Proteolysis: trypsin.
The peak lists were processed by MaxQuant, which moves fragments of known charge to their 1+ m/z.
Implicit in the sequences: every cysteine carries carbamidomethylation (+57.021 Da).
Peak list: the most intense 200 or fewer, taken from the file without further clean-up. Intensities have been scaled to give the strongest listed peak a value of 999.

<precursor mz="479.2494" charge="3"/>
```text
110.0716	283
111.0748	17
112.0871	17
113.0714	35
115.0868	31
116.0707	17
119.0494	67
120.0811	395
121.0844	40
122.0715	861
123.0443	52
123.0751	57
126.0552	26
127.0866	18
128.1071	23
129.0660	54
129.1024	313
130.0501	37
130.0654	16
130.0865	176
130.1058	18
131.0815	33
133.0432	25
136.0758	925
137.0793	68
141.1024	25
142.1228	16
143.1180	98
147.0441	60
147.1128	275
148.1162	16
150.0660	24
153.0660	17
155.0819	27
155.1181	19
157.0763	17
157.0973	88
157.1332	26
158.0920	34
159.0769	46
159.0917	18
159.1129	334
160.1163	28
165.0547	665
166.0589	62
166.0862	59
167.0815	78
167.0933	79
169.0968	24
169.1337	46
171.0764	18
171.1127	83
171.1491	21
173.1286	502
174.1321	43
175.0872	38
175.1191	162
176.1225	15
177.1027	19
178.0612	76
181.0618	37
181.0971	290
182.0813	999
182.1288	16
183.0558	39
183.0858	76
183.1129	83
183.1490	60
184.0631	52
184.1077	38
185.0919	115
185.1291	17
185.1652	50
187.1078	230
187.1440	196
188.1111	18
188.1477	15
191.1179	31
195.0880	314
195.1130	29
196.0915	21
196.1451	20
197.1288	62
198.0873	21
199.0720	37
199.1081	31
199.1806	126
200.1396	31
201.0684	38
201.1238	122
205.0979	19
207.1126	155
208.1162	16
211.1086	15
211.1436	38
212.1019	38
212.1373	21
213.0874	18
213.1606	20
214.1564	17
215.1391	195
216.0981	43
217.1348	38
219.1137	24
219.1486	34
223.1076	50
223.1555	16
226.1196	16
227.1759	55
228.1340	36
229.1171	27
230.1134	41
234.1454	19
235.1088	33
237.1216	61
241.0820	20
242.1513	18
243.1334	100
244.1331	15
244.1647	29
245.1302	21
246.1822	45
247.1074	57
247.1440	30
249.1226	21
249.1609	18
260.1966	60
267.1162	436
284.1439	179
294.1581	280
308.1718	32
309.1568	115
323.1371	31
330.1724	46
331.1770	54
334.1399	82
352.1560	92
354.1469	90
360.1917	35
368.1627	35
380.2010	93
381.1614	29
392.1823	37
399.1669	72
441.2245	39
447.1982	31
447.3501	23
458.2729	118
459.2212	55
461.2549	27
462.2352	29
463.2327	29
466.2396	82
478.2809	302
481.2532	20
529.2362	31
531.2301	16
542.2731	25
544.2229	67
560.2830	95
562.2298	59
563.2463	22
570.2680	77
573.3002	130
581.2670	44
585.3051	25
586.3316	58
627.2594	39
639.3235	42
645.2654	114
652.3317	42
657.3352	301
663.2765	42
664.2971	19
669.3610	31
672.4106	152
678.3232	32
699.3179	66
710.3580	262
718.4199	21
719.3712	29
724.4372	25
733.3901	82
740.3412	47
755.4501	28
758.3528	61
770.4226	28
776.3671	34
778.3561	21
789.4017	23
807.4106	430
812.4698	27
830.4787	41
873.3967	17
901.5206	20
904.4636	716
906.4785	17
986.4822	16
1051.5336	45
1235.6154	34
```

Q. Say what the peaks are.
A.
110.0716  imm H
111.0748  imm H isotope
112.0871  imm R-NH3
120.0811  imm F
121.0844  imm F isotope
158.0920  y_1-NH3
173.1286  a_2
174.1321  a_2 isotope
175.1191  y_1
176.1225  y_1 isotope
183.1129  b_2-H2O
201.1238  b_2
447.1982  internal-PPHD
458.2729  y_4
573.3002  y_5
710.3580  y_6
789.4017  y_7-H2O
807.4106  y_7
904.4636  y_8
1051.5336  y_9
1235.6154  y_11

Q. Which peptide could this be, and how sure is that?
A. SLPSFPPHDVSPR
Reliability: confident
Alternatives: none

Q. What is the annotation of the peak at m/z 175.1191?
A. Ion: y_1. m/z: 175.1191. Corresponds to the last residue (R), charge 1+.

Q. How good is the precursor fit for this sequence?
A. Error +0.6 ppm vs. calculated m/z 479.2491.